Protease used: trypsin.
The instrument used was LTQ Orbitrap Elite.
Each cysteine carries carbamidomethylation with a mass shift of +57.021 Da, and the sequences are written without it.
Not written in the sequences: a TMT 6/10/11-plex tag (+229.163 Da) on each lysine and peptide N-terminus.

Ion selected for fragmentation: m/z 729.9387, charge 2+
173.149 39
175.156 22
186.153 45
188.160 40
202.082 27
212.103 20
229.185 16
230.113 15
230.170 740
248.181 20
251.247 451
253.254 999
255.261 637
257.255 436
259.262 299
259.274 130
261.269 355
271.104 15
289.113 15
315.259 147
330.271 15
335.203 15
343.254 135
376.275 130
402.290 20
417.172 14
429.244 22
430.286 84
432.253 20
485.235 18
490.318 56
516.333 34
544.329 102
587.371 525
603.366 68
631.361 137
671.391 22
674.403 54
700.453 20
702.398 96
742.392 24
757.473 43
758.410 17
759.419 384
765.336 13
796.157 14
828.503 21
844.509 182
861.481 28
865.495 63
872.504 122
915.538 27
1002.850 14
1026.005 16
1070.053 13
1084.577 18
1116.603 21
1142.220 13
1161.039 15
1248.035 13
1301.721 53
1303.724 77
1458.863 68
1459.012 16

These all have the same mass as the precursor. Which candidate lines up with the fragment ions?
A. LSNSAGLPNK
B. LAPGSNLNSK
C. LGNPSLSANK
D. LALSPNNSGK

Best fit: A

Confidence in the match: very high
Interpreted peaks: 230.17 is intact tag | 271.10 is internal SNS-H2O | 289.11 is internal SNS | 315.26 is a1 | 343.25 is b1 | 376.28 is y1 | 402.29 is a2 | 430.29 is b2 | 490.32 is y2 | 516.33 is a3 | 544.33 is b3 | 587.37 is y3 | 603.37 is a4 | 631.36 is b4 | 674.40 is a5 | 700.45 is y4 | 702.40 is b5 | 742.39 is b6-NH3 | 757.47 is y5 | 759.42 is b6 | 844.51 is a7 | 872.50 is b7 | 915.54 is y7 | 1458.86 is parent